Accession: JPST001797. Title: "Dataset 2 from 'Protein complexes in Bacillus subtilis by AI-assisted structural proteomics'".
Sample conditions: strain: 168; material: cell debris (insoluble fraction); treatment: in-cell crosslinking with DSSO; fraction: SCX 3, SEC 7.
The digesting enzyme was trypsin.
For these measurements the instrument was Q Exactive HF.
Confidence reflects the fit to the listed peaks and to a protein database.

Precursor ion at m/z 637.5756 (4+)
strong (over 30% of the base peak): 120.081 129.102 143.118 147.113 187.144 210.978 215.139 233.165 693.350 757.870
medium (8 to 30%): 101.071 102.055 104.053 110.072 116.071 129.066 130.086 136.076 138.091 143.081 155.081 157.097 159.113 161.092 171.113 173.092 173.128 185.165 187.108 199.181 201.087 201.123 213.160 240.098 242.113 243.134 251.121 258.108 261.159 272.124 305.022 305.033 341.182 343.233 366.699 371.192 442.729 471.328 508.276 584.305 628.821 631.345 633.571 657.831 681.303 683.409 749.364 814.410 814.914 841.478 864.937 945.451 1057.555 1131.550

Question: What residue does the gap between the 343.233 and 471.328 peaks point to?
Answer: Here the gap is 128.095, a match for lysine (K) with its residue mass of 128.095.

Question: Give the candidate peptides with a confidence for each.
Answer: FLEQLTSTLEAEQTDGTPDKPVK - 0.99

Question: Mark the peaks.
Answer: immonium Q = 101.071, immonium E = 102.055, immonium F = 120.081, y1-H2O = 129.102, y1-NH3 = 130.086, y1 = 147.113, a2 = 233.165, b2 = 261.159, int. PDK = 341.182, y3 = 343.233, int. LEQ = 371.192, y4 = 471.328, y11-H2O 2+ = 584.305, b5 = 631.345, y12 2+ = 657.831, y6 = 683.409, y13 2+ = 693.350, y14-NH3 2+ = 749.364, y14 2+ = 757.870, y15 2+ = 814.410, y15 2+ iso1 = 814.914, y8 = 841.478, y16 2+ = 864.937, y10 = 1057.555

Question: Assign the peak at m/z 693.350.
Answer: That peak, m/z 693.350, is y13 2+: the last 13 residues (AEQTDGTPDKPVK), charge 2+.

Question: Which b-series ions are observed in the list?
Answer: b2 and b5.

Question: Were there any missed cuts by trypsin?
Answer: No, none.

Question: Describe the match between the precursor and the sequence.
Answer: Computed m/z 637.5761, giving -0.7 ppm error.